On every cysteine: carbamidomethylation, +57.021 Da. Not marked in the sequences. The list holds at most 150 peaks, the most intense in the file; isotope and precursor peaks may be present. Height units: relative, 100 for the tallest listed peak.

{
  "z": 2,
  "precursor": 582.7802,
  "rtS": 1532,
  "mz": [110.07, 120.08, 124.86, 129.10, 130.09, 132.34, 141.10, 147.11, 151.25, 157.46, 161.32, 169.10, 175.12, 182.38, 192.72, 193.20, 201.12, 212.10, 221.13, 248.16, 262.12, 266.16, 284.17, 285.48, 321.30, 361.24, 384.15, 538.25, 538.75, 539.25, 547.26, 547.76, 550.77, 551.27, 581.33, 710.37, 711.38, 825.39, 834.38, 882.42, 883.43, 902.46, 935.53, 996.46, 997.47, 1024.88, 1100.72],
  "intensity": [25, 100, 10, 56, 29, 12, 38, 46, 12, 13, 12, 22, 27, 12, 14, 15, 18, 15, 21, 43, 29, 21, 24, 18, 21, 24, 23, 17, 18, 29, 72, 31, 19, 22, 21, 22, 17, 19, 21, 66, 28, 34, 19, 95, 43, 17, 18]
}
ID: APNGDEGYLTK
Reliability: very high
Molecular formula: C50H77N13O19 | Precursor error: -0.0 ppm | Intensity explained: 53% | Bonds covered: 7 of 10 | Neutral mass: 1163.546 Da | Residues whose order the peaks leave open: G4-D5, E6-Y8
Annotated peaks: 129.10 y1-H2O, 130.09 y1-NH3, 141.10 a2, 147.11 y1, 169.10 b2, 212.10 PN internal, 248.16 y2, 361.24 y3, 384.15 PNGD internal, 538.25 y10-H2O++, 538.75 y10-NH3++, 547.26 y10++, 547.76 y10++ M+1, 710.37 y6, 711.38 y6 M+1, 882.42 y8, 883.43 y8 M+1, 996.46 y9, 997.47 y9 M+1

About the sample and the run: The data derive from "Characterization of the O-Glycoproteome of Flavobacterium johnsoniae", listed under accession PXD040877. Sample from Flavobacterium johnsoniae UW101. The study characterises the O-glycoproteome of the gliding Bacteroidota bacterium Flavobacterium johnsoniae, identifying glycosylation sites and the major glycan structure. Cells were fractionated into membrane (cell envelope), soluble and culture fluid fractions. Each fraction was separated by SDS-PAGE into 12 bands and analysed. Proteins were subjected to digestion with trypsin. Spectrometer: Orbitrap Fusion Lumos.